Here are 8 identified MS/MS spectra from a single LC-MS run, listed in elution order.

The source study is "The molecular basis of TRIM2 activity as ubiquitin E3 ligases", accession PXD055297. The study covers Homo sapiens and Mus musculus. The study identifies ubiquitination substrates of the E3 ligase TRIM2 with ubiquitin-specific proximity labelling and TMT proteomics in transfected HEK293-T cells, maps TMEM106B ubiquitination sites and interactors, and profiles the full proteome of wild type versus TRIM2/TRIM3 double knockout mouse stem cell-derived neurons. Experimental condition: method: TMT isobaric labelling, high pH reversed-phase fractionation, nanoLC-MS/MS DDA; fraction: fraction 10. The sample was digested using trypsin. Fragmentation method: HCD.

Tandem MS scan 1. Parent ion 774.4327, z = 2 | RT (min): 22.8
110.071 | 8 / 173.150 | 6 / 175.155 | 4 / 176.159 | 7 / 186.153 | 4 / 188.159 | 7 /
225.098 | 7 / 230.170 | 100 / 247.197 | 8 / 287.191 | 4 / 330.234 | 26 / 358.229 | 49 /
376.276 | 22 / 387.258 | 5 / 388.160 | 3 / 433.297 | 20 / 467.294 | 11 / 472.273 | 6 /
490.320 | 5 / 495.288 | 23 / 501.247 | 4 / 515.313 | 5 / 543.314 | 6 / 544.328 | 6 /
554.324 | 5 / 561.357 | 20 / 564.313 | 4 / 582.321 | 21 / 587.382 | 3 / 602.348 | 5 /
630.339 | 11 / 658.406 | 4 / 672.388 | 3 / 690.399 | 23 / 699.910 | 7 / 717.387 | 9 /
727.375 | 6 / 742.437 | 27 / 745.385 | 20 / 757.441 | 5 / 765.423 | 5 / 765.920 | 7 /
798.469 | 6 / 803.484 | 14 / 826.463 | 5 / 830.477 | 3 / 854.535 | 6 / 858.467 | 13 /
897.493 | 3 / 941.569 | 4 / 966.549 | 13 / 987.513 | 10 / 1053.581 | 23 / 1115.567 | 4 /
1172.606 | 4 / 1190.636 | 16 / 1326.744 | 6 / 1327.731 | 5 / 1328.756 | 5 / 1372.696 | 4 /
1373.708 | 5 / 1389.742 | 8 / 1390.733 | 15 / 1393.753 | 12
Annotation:
376.276: y1
433.297: y2
561.357: y3
690.399: y4
803.484: y5
966.549: y6
1053.581: y7
1190.636: y8
358.229: b1
495.288: b2
582.321: b3
745.385: b4
858.467: b5
987.513: b6
1115.567: b7
544.328: y3-NH3
672.388: y4-H2O
564.313: b3-H2O
727.375: b4-H2O
330.234: a1
467.294: a2
554.324: a3
717.387: a4
830.477: a5
765.423: parent-H2O++
765.920: parent-NH3++
225.098: HS internal
388.160: HSY internal
501.247: HSYI internal
110.071: H immonium
230.170: whole tag
Suggested sequence: [+229.1629]-QHSYIEQGK[+229.1629] (0.99)
Calculated monoisotopic mass: 1546.8509 Da | Share of listed intensity explained: 70% | Stretches of unproven order: none

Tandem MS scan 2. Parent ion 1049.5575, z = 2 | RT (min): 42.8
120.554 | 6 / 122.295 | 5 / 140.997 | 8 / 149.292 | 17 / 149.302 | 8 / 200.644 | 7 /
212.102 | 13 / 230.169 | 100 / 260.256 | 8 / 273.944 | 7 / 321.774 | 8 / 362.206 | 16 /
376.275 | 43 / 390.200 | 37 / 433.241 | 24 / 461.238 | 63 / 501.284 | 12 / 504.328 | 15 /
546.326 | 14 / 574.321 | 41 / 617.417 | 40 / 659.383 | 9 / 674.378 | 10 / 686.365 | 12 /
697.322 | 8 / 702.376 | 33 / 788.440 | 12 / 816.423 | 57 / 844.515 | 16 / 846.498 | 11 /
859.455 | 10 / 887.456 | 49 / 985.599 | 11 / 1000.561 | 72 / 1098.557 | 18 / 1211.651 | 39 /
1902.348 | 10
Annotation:
376.275: y1
504.328: y2
617.417: y3
1000.561: y8
1211.651: y10
390.200: b1
461.238: b2
574.321: b3
702.376: b4
816.423: b5
887.456: b6
1098.557: b8
362.206: a1
433.241: a2
546.326: a3
212.102: PN internal
230.169: whole tag
Suggested sequence: [+229.1629]-C[+57.0215]AIQNAPNPGGGDLQK[+229.1629] (0.99)
Calculated monoisotopic mass: 2097.1043 Da | Share of listed intensity explained: 77% | Stretches of unproven order: P7-N8, P9-D13

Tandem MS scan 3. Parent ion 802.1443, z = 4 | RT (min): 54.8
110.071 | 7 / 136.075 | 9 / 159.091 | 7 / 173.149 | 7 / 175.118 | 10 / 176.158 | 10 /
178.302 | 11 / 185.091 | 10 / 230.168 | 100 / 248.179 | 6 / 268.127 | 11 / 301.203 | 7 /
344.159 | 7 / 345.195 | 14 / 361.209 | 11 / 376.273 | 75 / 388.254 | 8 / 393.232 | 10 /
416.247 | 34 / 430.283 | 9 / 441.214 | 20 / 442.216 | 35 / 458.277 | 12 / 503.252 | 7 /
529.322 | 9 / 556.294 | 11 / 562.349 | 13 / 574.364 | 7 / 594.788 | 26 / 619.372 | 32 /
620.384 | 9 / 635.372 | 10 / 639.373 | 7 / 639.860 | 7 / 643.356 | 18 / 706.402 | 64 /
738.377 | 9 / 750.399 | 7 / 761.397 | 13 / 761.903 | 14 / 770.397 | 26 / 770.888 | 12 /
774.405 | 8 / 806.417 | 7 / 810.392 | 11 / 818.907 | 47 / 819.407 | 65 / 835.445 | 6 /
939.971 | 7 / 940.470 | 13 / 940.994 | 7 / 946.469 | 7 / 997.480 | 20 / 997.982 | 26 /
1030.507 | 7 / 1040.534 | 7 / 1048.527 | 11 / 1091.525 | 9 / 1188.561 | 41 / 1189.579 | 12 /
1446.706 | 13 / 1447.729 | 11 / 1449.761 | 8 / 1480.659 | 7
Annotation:
376.273: y1
562.349: y2
619.372: y3
706.402: y4
835.445: y5
345.195: b1
458.277: b2
643.356: b4
806.417: b5
761.397: b9++
818.907: b10++
939.971: b12++
997.480: b13++
946.469: y6-H2O
810.392: b10-NH3++
430.283: a2
136.075: Y immonium
159.091: W immonium
230.168: whole tag
761.903: b9++ M+1
819.407: b10++ M+1
940.470: b12++ M+1
997.982: b13++ M+1
Suggested sequence: [+229.1629]-DIANYNK[+229.1629]EDDIEDTM[+15.9949]EESGWK[+229.1629] (0.99)
Calculated monoisotopic mass: 3204.5377 Da | Share of listed intensity explained: 55% | Stretches of unproven order: A3-N4, N6-D9, I11-E12, T14-E16

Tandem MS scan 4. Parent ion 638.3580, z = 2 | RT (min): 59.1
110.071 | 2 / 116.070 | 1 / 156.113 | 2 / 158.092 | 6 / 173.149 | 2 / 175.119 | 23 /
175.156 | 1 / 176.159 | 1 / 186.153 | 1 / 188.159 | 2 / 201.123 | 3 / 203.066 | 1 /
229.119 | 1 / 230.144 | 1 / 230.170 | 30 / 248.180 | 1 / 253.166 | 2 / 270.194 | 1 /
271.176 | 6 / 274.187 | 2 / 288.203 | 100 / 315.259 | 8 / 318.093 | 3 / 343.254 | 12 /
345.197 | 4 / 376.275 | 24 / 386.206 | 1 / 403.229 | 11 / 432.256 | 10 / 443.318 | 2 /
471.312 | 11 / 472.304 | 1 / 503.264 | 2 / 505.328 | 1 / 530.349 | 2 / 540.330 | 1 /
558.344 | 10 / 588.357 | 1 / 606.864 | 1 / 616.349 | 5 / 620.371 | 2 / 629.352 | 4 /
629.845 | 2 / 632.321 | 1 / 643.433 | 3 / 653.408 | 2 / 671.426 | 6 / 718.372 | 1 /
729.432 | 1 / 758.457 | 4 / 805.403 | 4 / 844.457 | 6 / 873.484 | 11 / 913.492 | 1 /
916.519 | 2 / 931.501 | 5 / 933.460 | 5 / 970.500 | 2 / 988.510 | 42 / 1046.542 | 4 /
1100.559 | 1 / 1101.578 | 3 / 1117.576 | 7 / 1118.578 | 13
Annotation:
175.119: y1
288.203: y2
403.229: y3
718.372: y6
805.403: y7
933.460: y8
343.254: b1
471.312: b2
558.344: b3
671.426: b4
758.457: b5
873.484: b6
988.510: b7
158.092: y1-NH3
270.194: y2-H2O
271.176: y2-NH3
386.206: y3-NH3
540.330: b3-H2O
970.500: b7-H2O
315.259: a1
443.318: a2
530.349: a3
643.433: a4
629.352: parent-H2O++
629.845: parent-NH3++
201.123: SL internal
203.066: SD internal
229.119: DL internal
318.093: SDD internal
230.170: whole tag
Suggested sequence: [+229.1629]-LQSLSDDLR (0.99)
Calculated monoisotopic mass: 1274.7033 Da | Share of listed intensity explained: 73% | Species: Mus musculus | Stretches of unproven order: none

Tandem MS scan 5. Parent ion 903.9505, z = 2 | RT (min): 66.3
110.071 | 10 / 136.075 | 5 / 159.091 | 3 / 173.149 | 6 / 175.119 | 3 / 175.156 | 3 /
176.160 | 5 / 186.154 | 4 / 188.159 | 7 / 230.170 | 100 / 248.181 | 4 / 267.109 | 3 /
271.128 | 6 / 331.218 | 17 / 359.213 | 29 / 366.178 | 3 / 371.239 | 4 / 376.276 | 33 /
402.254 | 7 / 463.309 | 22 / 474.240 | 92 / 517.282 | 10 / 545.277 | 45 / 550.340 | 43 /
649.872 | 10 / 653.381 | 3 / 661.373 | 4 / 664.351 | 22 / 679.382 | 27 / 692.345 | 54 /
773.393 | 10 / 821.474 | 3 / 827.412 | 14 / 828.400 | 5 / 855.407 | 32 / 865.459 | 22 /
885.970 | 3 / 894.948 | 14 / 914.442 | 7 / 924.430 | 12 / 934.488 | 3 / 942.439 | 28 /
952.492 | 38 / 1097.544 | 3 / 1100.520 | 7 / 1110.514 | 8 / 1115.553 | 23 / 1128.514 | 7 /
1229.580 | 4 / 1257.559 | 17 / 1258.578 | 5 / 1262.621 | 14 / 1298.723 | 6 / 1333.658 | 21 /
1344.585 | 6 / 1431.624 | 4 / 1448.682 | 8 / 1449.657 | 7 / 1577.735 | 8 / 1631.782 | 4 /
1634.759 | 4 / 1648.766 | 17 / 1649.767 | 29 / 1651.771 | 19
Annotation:
376.276: y1
463.309: y2
550.340: y3
679.382: y4
865.459: y5
952.492: y6
1115.553: y7
1262.621: y8
1333.658: y9
1448.682: y10
359.213: b1
474.240: b2
545.277: b3
692.345: b4
855.407: b5
942.439: b6
1128.514: b7
1257.559: b8
1344.585: b9
1431.624: b10
661.373: y4-H2O
934.488: y6-H2O
1097.544: y7-H2O
924.430: b6-H2O
1110.514: b7-H2O
331.218: a1
517.282: a3
664.351: a4
827.412: a5
914.442: a6
1100.520: a7
894.948: parent-H2O++
136.075: Y immonium
159.091: W immonium
230.170: whole tag
Suggested sequence: [+229.1629]-EDAFYSWESSK[+229.1629] (0.99)
Calculated monoisotopic mass: 1805.8878 Da | Share of listed intensity explained: 80% | Stretches of unproven order: none

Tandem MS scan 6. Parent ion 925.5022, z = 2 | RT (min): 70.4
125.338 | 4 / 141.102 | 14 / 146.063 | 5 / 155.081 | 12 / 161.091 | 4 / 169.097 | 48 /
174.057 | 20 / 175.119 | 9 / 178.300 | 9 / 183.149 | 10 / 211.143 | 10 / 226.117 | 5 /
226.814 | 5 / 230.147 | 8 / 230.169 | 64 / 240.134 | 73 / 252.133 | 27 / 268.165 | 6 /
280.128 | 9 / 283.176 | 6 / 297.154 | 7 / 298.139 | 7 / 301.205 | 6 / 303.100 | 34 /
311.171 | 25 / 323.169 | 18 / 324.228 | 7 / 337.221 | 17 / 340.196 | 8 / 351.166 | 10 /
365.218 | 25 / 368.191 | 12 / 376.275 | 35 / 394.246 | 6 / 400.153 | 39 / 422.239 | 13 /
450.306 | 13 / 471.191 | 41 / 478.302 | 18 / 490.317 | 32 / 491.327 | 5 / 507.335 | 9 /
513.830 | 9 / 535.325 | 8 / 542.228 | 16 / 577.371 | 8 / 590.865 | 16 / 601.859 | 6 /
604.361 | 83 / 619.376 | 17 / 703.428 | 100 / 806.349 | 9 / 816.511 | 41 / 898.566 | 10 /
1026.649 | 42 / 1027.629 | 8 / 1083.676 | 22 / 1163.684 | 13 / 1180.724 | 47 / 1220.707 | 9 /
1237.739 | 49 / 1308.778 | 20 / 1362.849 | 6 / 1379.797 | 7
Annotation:
376.275: y1
490.317: y2
604.361: y3
703.428: y4
816.511: y5
1026.649: y7
1083.676: y8
1180.724: y9
590.865: y9++
1237.739: y10
619.376: y10++
1308.778: y11
174.057: b1
303.100: b2
400.153: b3
471.191: b4
542.228: b5
1220.707: y10-NH3
806.349: b9-H2O
146.063: a1
141.102: PA-CO internal
155.081: GP internal
169.097: PA internal
183.149: PL-CO internal
211.143: PL internal
226.117: AGP internal
240.134: PAA internal
252.133: PGP internal
268.165: GPL internal
280.128: EPA-H2O internal
297.154: AAGP internal
298.139: EPA internal
311.171: PAAA internal
324.228: PLI internal
365.218: PGPL internal
368.191: PAAAG internal
478.302: PGPLI internal
577.371: PGPLIV internal
230.169: whole tag
Suggested sequence: [+42.0106]-MEPAAAGPGPLIVNNK[+229.1629] (0.99)
Calculated monoisotopic mass: 1848.9971 Da | Share of listed intensity explained: 83% | Species: Mus musculus | Stretches of unproven order: P10-L11

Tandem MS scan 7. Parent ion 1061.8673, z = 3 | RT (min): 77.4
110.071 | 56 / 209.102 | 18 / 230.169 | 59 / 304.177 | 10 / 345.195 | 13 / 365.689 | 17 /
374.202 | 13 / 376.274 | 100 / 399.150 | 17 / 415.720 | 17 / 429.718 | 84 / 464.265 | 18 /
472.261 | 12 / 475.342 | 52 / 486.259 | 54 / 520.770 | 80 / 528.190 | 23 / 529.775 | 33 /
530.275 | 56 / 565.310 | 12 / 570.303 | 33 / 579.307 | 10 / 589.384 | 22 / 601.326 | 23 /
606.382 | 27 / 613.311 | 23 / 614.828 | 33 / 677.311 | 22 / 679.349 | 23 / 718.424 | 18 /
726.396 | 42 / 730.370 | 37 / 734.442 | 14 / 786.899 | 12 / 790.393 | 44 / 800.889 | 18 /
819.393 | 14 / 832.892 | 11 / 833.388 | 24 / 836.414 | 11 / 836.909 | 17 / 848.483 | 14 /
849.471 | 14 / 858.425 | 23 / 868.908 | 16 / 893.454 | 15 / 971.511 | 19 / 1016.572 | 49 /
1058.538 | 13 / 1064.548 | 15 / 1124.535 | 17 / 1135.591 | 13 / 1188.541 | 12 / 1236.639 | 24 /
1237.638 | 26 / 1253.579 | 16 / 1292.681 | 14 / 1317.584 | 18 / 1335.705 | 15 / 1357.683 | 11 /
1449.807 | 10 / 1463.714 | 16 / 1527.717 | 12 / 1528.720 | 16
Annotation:
376.274: y1
475.342: y2
589.384: y3
718.424: y4
849.471: y5
1064.548: y7
1135.591: y8
1236.639: y9
1335.705: y10
345.195: b1
530.275: b3
677.311: b4
790.393: b5
1188.541: b9
1317.584: b10
1527.717: b12
832.892: b13++
613.311: b4-CH4SO
726.396: b5-CH4SO
1124.535: b9-CH4SO
1253.579: b10-CH4SO
1463.714: b12-CH4SO
399.150: PGED internal
528.190: PGEDE internal
110.071: H immonium
230.169: whole tag
1237.638: y9 M+1
1528.720: b12 M+1
Suggested sequence: [+229.1629]-DGQM[+15.9949]LPGEDEPLHALVTANTMENVK[+229.1629] (0.90)
Calculated monoisotopic mass: 3182.5993 Da | Share of listed intensity explained: 48% | Stretches of unproven order: G2-Q3, P6-D9, P11-L12, A14-L15, N19-T20

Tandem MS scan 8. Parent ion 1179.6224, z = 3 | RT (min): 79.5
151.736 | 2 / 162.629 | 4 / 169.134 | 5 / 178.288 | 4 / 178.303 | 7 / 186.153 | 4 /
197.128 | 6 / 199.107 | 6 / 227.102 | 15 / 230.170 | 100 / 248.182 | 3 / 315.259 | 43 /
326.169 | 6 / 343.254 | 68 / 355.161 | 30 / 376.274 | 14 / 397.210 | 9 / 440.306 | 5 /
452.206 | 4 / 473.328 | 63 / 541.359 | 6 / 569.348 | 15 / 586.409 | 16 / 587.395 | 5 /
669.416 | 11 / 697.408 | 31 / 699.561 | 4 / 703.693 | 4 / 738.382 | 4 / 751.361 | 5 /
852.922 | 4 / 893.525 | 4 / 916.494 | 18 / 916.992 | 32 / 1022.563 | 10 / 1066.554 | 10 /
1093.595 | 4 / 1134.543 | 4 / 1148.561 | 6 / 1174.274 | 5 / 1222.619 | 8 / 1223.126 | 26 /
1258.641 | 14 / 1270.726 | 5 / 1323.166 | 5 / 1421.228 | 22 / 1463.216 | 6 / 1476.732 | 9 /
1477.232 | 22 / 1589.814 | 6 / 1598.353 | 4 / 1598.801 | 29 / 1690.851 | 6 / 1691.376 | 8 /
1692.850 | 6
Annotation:
376.274: y1
473.328: y2
586.409: y3
916.494: y14++
1222.619: y20++
343.254: b1
440.306: b2
569.348: b3
697.408: b4
893.525: b6
1022.563: b7
1093.595: b8
315.259: a1
541.359: a3
669.416: a4
326.169: PVE internal
355.161: PEQ internal
230.170: whole tag
916.992: y14++ M+1
Suggested sequence: [+229.1629]-LPEQPVEAPSEIADSSMTRPQESLELPK[+229.1629] (0.90)
Calculated monoisotopic mass: 3535.8486 Da | Share of listed intensity explained: 63% | Species: Mus musculus | Stretches of unproven order: P5-V6, P9-D14, S15-E25